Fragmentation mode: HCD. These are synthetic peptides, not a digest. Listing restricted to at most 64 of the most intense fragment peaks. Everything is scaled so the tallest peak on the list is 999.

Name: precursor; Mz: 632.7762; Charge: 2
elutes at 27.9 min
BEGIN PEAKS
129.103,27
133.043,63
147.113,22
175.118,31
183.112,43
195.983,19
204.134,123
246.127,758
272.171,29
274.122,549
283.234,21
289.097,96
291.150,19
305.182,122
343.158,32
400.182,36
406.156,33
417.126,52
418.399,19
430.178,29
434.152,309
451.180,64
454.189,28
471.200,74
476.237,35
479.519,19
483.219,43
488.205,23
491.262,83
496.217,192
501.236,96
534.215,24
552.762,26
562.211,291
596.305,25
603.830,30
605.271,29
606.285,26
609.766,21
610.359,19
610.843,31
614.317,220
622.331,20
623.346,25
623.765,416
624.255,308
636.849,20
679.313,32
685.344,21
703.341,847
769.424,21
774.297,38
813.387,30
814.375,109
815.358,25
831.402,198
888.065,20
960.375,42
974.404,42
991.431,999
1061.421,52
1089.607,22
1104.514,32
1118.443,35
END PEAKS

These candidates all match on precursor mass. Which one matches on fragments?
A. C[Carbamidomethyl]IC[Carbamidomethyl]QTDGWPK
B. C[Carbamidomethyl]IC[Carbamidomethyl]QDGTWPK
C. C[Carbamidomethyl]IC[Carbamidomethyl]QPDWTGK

Choose C, C[Carbamidomethyl]IC[Carbamidomethyl]QPDWTGK. How many b and y ions match? 11 for A, 11 for B and 18 for C.

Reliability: secure
Fragment matches: 129.103 = y(1)-H2O; 133.043 = a(1); 147.113 = y(1); 204.134 = y(2); 246.127 = a(2); 274.122 = b(2); 289.097 = internal C[Carbamidomethyl]Q; 305.182 = y(3); 406.156 = a(3); 434.152 = b(3); 491.262 = y(4); 496.217 = y(8) 2+; 534.215 = a(4); 552.762 = y(9) 2+; 562.211 = b(4); 606.285 = y(5); 623.765 = parent-H2O 2+; 624.255 = parent-NH3 2+; 703.341 = y(6); 774.297 = b(6); 813.387 = y(7)-H2O; 814.375 = y(7)-NH3; 831.402 = y(7); 960.375 = b(7); 974.404 = y(8)-NH3; 991.431 = y(8); 1061.421 = b(8); 1104.514 = y(9); 1118.443 = b(9)